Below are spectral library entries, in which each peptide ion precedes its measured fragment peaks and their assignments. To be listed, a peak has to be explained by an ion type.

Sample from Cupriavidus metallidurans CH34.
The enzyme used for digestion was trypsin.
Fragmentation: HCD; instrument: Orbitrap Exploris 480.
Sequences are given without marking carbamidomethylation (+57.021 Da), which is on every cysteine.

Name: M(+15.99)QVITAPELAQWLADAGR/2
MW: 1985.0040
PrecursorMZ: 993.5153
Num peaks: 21
159.0918 12 immonium W
169.0977 12 internal-AP
175.1191 12 y1
212.1034 6 b2-CH4SO
215.1382 7 internal-IT
259.0746 11 b2-NH3
276.1007 42 b2
303.1766 26 y3
311.1707 15 b3-CH4SO
375.1690 59 b3
602.3275 9 y6
788.4114 6 y7
916.4709 5 y8
987.5143 9 y9
1100.5876 9 y10
1326.6771 100 y12
1397.7194 30 y13
1498.7552 48 y14
1611.8574 30 y15
1710.9037 6 y16
1711.9080 11 y16 13C
Est. probability: 0.90